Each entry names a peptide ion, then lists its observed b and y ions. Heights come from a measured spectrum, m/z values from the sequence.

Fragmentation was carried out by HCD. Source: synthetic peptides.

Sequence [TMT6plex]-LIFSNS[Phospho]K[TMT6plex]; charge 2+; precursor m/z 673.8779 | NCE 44
343.254	100	b1
376.276	27	y1
456.338	46	b2
603.407	13	b3
690.439	6	b4
804.482	5	b5

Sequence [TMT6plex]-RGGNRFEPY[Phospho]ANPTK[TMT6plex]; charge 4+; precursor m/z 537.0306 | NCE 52
193.639	3	b1 2+
257.491	18	b5 3+
287.692	8	y3 2+
306.514	5	b6 3+
307.682	5	b4 2+
349.528	30	b7 3+
376.276	100	y1
381.879	38	b8 3+
385.733	28	b5 2+
386.271	7	b1
443.293	5	b2
459.267	7	b6 2+
462.889	3	b9 3+
477.323	99	y2
500.314	3	b3
523.788	30	b7 2+
572.315	13	b8 2+
574.376	34	y3
614.357	11	b4

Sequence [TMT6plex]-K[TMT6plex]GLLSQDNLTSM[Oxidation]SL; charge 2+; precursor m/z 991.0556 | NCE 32
219.134	7	y2
366.169	14	y3
453.201	6	y4
554.249	6	y5
587.428	17	b1
600.871	93	b7 2+
644.450	5	b2
657.893	100	b8 2+
667.333	2	y6
714.435	76	b9 2+
757.534	14	b3
764.959	65	b10 2+
808.475	36	b11 2+
870.618	21	b4
881.992	13	b12 2+
925.508	10	b13 2+
957.650	9	b5
1085.708	9	b6
1200.735	18	b7
1314.778	15	b8
1427.862	12	b9
1528.910	5	b10

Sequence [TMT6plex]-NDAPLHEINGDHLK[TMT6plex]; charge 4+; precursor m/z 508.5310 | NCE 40
313.713	19	y3 2+
344.213	7	b1
371.226	2	y4 2+
376.276	100	y1
399.737	5	y5 2+
431.237	13	y9 3+
439.240	22	b6 2+
456.759	14	y6 2+
459.240	77	b2
489.360	60	y2
501.282	2	y11 3+
503.761	31	b7 2+
513.301	11	y7 2+
514.921	1	b12 3+
530.277	75	b3
560.303	8	b8 2+
577.822	15	y8 2+
617.325	3	b9 2+
626.419	13	y3
627.330	17	b4
645.836	3	b10 2+
646.351	15	y9 2+
702.893	2	y10 2+
703.349	11	b11 2+
740.414	41	b5
751.420	2	y11 2+
798.467	5	y5
877.473	3	b6
912.510	5	y6
1025.594	3	y7
1154.637	1	y8

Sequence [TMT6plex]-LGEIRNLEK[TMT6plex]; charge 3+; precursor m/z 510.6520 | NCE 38
253.163	5	y2 2+
343.254	8	b1
376.276	30	y1
399.755	13	b5 2+
400.276	11	b2
444.777	3	y5 2+
456.777	6	b6 2+
501.319	100	y6 2+
505.318	36	y2
513.319	3	b7 2+
529.318	64	b3
565.840	1	y7 2+
577.840	8	b8 2+
594.351	15	y8 2+
618.402	12	y3
642.402	11	b4
732.445	17	y4

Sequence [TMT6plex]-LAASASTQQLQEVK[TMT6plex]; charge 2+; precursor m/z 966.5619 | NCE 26
343.254	56	b1
376.276	100	y1
414.291	41	b2
475.344	51	y2
485.328	55	b3
572.361	35	b4
604.387	38	y3
643.398	48	b5
730.430	27	b6
732.445	37	y4
795.438	5	y13 2+
831.477	21	b7
845.529	33	y5
959.536	28	b8
973.588	29	y6
1087.594	30	b9
1101.646	20	y7
1200.679	32	b10
1202.694	21	y8
1289.726	39	y9
1328.737	24	b11
1360.763	23	y10
1447.795	36	y11
1457.780	34	b12
1518.833	27	y12
1556.848	39	b13
1589.870	30	y13

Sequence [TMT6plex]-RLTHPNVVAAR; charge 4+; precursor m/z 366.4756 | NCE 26
175.119	17	y1
208.634	2	y4 2+
246.156	8	y2
246.492	2	b4 3+
300.705	3	b3 2+
316.857	43	b6 3+
317.193	100	y3
349.880	6	b7 3+
363.716	18	y7 2+
369.235	75	b4 2+
416.262	49	y4
417.761	3	b5 2+
474.782	77	b6 2+
515.330	25	y5
524.317	23	b7 2+
573.851	2	b8 2+
600.403	4	b3
629.373	21	y6
737.462	3	b4

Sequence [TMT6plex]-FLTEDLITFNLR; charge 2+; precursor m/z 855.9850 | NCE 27
175.119	29	y1
288.203	10	y2
377.239	52	b1
490.323	42	b2
549.314	7	y4
591.370	13	b3
650.362	12	y5
720.413	22	b4
763.446	8	y6
835.440	100	b5
876.530	83	y7
948.524	18	b6
991.557	14	y8
1061.608	18	b7
1120.600	10	y9
1162.656	7	b8
1221.647	18	y10
1334.731	16	y11